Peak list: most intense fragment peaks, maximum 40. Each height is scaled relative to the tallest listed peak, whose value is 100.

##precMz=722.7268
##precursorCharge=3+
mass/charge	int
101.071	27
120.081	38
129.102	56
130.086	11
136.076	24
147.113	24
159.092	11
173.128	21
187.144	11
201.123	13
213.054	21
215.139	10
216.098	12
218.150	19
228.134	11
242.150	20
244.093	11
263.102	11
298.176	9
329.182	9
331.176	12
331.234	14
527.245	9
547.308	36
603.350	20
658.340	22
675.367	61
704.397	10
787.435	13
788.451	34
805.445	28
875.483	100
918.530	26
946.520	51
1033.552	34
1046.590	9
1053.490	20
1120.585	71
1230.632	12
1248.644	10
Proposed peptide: LKDFVTTLQSSASIQSEIAK
Conf.: confident, 99%
PTMs: none; Elemental formula: C95H160N24O33; Calculated monoisotopic mass: 2165.1580 Da; Precursor mass error: +0.3 ppm; Share of listed intensity explained: 84%; Bond coverage: 14 of 19
Fragment assignments: 875.483 -> y8, 1120.585 -> y11, 675.367 -> y6, 129.102 -> y1-H2O, 946.520 -> y9, 120.081 -> F immonium, 547.308 -> y5, 1033.552 -> y10, 788.451 -> y7, 805.445 -> b7, 101.071 -> Q immonium, 918.530 -> b8, 147.113 -> y1, 658.340 -> y6-NH3, 242.150 -> internal LQ, 603.350 -> b5, 218.150 -> y2, 331.234 -> y3, 201.123 -> y2-NH3, 787.435 -> b7-H2O, 216.098 -> internal QS, 1230.632 -> y12-H2O, 187.144 -> internal TL-CO, 130.086 -> y1-NH3, 263.102 -> internal DF, 1248.644 -> y12, 215.139 -> internal TL, 704.397 -> b6, 1046.590 -> b9, 329.182 -> y6-H2O 2+

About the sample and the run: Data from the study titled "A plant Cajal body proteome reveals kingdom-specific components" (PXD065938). Sample organism: Nicotiana benthamiana. Conditions of this sample: material: leaf; extract: streptavidin-enriched biotinylated proteins; treatment: biotin labelling; method: Q Exactive HF, top7; pooled peak list. Proteins were digested with trypsin. The peak lists were processed by MaxQuant, which moves fragments of known charge to their 1+ m/z.